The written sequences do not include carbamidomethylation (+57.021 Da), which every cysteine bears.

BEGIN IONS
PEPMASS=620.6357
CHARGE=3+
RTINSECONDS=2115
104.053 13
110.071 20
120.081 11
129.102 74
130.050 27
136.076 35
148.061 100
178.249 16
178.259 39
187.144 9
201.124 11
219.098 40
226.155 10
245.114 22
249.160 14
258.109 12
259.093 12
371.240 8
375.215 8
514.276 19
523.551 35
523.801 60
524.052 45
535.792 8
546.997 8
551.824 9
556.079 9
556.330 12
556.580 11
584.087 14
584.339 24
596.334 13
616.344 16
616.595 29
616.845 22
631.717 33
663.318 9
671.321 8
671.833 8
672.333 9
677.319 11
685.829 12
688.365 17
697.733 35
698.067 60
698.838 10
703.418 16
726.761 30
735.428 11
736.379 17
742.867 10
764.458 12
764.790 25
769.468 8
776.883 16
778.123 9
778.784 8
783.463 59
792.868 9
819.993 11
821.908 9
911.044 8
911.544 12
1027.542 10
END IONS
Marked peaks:
* 120.081 = immonium F
* 130.050 = y1-H2O
* 136.076 = immonium Y
* 148.061 = y1
* 219.098 = y2
* 375.215 = b3
* 677.319 = b12-NH3²⁺
* 685.829 = b12²⁺
* 736.379 = b6
* 776.883 = b14-H2O²⁺
Top candidate: AFRVFDKDGNGYISAAE
Confidence: 0.90
Lower-ranked matches: none found
Chemical formula: C83H122N22O27; Theoretical neutral mass: 1858.8850 Da; Precursor mass error: +0.2 ppm; Share of listed intensity explained: 21%; Bonds covered: 5 of 16; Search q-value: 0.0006; From protein: Calmodulin-1 (CALM1, P0DP23); Protein's organism: Homo sapiens; Precursor neutral mass: 1858.885 Da; Stretches of unproven order: A1-R3, V4-D6, K7-Y12, I13-A15

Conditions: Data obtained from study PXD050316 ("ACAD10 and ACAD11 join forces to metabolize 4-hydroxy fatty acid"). Taxon: Homo sapiens. Experimental condition: material: cell lysate affinity pull-down; extract: anti-HA pull-down. The protein sample was treated with Glu-C for digestion. Instrument: Orbitrap Fusion Lumos; fragmentation: HCD.